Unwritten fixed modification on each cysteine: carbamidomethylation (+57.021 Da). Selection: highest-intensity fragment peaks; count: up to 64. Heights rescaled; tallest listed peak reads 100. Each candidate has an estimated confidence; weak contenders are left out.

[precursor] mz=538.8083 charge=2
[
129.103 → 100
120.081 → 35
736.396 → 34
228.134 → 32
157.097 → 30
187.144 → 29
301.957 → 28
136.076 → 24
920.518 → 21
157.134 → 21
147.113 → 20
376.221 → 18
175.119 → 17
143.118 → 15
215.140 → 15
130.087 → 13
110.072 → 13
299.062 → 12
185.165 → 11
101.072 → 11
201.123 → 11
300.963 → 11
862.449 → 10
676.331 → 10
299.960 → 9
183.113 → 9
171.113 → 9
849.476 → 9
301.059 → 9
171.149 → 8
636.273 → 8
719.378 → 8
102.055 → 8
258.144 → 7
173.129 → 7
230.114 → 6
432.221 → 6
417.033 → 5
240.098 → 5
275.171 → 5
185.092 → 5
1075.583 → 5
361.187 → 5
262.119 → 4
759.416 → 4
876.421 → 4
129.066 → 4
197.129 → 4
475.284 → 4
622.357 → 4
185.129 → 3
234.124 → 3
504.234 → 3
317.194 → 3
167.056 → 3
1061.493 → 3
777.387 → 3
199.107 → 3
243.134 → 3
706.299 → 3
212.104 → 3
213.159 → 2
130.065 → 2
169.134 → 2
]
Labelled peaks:
| m/z | ion |
|---|---|
| 147.11 | y1 |
| 275.17 | y2 |
| 376.22 | y3 |
| 475.28 | y4 |
| 622.36 | y5 |
| 736.40 | y6 |
| 849.48 | y7 |
| 920.52 | y8 |
| 157.10 | b2 |
| 228.13 | b3 |
| 130.09 | y1-17 |
| 258.14 | y2-17 |
| 719.38 | y6-17 |
| 129.10 | a2 |
| 143.12 | internal VA-28 |
| 157.13 | internal AI-28 |
| 171.11 | internal VA |
| 173.13 | internal VT-28 |
| 183.11 | internal VT-18 |
| 185.13 | internal AI |
| 201.12 | internal VT |
| 212.10 | internal TQ-18 |
| 230.11 | internal TQ |
| 234.12 | internal NF-28 |
| 262.12 | internal NF |
| 361.19 | internal NFV |
| 101.07 | imm Q |
| 120.08 | imm F |
First choice: GVAINFVTQK (0.99)
Modifications: none | Monoisotopic mass: 1075.6026 Da | Precursor mass error: -0.5 ppm | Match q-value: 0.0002 | Protein: Probable eukaryotic initiation factor 4A (Tb09.160.3270, Q38F76) | Location: 366-375 | Measured neutral mass: 1075.602 Da | Order not shown by the fragments: G1-V2

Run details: The analysed material came from Trypanosoma brucei. Sample details: material: cells; time: bloodstream form. Proteins were cut into peptides with trypsin. Data acquired on Q Exactive. Peaks come from MaxQuant's processed lists, in which most multiply charged fragments are given as 1+.